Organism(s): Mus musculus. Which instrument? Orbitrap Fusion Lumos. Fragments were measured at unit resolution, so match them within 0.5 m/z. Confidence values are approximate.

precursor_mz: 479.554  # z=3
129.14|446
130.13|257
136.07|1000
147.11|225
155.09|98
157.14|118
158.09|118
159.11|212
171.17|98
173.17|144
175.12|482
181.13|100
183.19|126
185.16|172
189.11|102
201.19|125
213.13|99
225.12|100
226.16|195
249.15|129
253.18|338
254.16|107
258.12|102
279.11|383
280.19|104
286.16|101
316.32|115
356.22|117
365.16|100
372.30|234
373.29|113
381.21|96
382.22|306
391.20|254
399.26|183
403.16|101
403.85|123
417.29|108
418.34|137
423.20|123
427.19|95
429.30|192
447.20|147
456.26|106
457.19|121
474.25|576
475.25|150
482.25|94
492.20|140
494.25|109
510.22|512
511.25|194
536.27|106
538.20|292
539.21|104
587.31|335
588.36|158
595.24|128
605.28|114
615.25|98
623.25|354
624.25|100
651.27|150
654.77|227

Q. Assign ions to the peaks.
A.
* 175.12 = y(1)
* 391.20 = y(3)
* 538.20 = y(4)
* 651.27 = y(5)
* 253.18 = b(2)
* 382.22 = b(3)
* 510.22 = b(4)
* 623.25 = b(5)
* 157.14 = y(1)-H2O
* 286.16 = y(2)-H2O
* 492.20 = b(4)-H2O
* 225.12 = a(2)
* 136.07 = imm. Y
* 511.25 = b(4) isotope
* 539.21 = y(4) isotope
* 624.25 = b(5) isotope

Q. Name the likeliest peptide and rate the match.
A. DHEQLYIM[Oxidation]SER (confidence 0.99)

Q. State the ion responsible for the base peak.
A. That's imm. Y at m/z 136.07, in other words the immonium ion of tyrosine.

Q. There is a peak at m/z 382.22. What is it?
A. m/z 382.22 is due to b(3), that is, the first 3 residues (DHE), charge 1+.